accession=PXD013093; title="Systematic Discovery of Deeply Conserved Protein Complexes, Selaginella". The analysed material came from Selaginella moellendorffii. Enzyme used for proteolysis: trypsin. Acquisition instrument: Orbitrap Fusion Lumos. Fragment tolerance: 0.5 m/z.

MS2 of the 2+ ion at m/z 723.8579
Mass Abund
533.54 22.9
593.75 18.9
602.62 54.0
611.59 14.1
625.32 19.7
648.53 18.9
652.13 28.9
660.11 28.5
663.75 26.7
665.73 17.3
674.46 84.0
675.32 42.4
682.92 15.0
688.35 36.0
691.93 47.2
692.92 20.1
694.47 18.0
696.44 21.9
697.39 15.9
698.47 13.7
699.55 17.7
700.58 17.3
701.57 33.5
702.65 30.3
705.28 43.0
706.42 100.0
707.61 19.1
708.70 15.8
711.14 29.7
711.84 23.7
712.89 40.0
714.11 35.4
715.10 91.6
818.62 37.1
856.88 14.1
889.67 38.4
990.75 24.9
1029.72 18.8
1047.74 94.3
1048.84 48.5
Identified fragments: 533.54 y4; 648.53 y5; 818.62 y7; 889.67 y8; 990.75 y9; 1047.74 y10; 602.62 y12²⁺; 660.11 y13²⁺; 1029.72 y10-H2O; 715.10 parent-H2O²⁺; 1048.84 y10+i
Interpretation: AGN(deam)GVGTAVADEKEK - fairly high, 95%
Elemental formula: C59H99N17O25
Calculated monoisotopic mass: 1445.6998 Da
Intensity explained: 36%
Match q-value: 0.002
Neutral mass: 1445.701 Da
Residues the ladder does not order: A1-G2, G4-V5, V9-A10, E12-K15